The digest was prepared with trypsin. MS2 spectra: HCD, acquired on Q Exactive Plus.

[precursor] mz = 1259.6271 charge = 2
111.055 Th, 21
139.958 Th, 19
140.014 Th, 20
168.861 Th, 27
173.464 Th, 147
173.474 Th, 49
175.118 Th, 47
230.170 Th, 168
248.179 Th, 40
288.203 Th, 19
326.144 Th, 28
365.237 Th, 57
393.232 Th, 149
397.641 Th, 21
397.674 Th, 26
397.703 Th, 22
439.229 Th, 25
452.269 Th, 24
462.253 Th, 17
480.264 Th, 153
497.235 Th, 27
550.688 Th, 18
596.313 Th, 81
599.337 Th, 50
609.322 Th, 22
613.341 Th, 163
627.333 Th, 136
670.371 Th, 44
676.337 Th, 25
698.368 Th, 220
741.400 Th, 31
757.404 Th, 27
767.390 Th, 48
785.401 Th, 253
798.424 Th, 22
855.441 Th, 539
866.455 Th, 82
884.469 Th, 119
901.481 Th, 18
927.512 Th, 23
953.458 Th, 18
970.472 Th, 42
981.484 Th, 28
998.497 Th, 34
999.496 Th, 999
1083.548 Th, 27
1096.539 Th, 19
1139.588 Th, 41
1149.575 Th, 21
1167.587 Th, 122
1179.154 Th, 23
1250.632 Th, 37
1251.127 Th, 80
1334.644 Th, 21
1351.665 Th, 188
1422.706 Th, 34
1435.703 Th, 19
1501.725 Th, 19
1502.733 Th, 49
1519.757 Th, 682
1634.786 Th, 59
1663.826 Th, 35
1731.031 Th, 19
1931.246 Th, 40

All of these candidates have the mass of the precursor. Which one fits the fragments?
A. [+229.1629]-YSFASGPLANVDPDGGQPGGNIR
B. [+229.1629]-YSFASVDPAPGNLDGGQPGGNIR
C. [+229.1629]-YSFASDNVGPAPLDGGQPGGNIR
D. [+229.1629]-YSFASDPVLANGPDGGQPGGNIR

B fits best. Matched fragment ions of the b and y series: 13 for A, 24 for B, 15 for C and 15 for D.

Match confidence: confident, 99%
Fragment annotation: 175.118: y1; 288.203: y2; 613.341: y6; 741.400: y7; 798.424: y8; 855.441: y9; 970.472: y10; 1083.548: y11; 1351.665: y14; 676.337: y14 2+; 1422.706: y15; 1519.757: y16; 1634.786: y17; 393.232: b1; 480.264: b2; 627.333: b3; 698.368: b4; 785.401: b5; 884.469: b6; 999.496: b7; 1096.539: b8; 1167.587: b9; 1435.703: b12; 1663.826: b14; 596.313: y6-NH3; 1334.644: y14-NH3; 1502.733: y16-NH3; 462.253: b2-H2O; 609.322: b3-H2O; 767.390: b5-H2O; 866.455: b6-H2O; 981.484: b7-H2O; 1149.575: b9-H2O; 365.237: a1; 452.269: a2; 599.337: a3; 670.371: a4; 757.404: a5; 1139.588: a9; 1250.632: precursor-H2O 2+; 326.144: int PGGN; 439.229: int PGGNI; 497.235: int PGNLD; 230.170: whole tag; 1251.127: precursor-H2O 2+ isotope